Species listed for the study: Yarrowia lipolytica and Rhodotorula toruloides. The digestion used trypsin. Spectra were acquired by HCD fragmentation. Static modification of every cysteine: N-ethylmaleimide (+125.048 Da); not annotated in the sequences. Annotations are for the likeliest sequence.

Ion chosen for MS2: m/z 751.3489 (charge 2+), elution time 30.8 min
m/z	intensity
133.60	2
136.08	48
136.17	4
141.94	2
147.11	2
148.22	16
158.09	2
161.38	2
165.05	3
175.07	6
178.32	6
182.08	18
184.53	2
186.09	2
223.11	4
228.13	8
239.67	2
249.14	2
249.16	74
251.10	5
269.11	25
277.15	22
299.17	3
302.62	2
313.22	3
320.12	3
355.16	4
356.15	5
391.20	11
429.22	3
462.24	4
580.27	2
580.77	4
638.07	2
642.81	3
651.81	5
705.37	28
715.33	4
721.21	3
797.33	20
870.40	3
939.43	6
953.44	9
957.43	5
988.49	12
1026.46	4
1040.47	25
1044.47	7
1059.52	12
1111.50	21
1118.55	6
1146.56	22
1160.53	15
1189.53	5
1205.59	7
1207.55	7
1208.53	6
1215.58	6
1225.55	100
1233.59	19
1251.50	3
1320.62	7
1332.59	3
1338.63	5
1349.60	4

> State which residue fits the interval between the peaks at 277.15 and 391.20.
Subtraction gives 114.05, which matches the residue mass of asparagine (N) (114.04).

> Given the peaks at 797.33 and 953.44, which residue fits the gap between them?
Observed 156.11, residue mass 156.10, matched to arginine (R).

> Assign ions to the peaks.
182.08 [y1]; 269.11 [y2]; 356.15 [y3]; 797.33 [y8]; 953.44 [y9]; 1040.47 [y10]; 1111.50 [y11]; 1225.55 [y12]; 1338.63 [y13]; 277.15 [b2]; 391.20 [b3]; 462.24 [b4]; 705.37 [b6]; 988.49 [b9]; 1059.52 [b10]; 1146.56 [b11]; 1233.59 [b12]; 1320.62 [b13]; 251.10 [y2-H2O]; 1207.55 [y12-H2O]; 1215.58 [b12-H2O]; 651.81 [b13-H2O^2]; 249.16 [a2]; 1205.59 [a12]; 158.09 [NA-CO internal]; 175.07 [SS internal]; 186.09 [NA internal]; 228.13 [IN internal]; 355.16 [PGEA internal]; 429.22 [NASR internal]; 136.08 [imm. Y]

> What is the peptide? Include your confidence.
YINASRPGEASSSY
ID confidence: 99%
Could also be: none close